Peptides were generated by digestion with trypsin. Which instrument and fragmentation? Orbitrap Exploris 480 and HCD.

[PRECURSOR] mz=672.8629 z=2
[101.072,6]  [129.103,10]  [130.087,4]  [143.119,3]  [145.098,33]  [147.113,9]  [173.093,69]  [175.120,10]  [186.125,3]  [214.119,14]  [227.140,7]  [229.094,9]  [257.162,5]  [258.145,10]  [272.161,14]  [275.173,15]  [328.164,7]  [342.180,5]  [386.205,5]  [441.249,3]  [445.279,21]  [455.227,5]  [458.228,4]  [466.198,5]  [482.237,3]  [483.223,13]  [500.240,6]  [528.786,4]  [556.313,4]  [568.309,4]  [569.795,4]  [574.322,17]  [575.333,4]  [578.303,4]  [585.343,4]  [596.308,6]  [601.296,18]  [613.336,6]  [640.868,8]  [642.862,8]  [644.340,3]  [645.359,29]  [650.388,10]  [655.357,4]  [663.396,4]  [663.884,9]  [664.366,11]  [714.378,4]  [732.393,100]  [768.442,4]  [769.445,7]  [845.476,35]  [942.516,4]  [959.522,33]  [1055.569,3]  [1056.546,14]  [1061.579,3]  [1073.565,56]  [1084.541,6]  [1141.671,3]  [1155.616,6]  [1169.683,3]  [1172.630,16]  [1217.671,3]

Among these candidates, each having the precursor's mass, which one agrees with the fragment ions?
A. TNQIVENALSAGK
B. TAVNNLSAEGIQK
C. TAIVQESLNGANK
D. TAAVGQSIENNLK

Pick B, TAVNNLSAEGIQK.

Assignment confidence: 99%
Ions assigned: y7 732.39; b2 173.09; y10 1073.57; y8 845.48; y9 959.52; a2 145.10; y6 645.36; y4 445.28; y5 574.32; y11 1172.63; y2 275.17; y10-NH3 1056.55; internal VN 214.12; b3 272.16; b5-NH3 483.22; y1-H2O 129.10; y2-NH3 258.15; internal NN 229.09; y1 147.11; internal VNN 328.16; Q immonium 101.07; b6 613.34; y11-NH3 1155.62; b6-NH3 596.31; y2-H2O 257.16; b4 386.21; internal NNL 342.18; y7-H2O 714.38; y11-NH3^2+ 578.30; y1-NH3 130.09; y5-H2O 556.31; b5-H2O 482.24; internal VNNL 441.25; internal VN-CO 186.13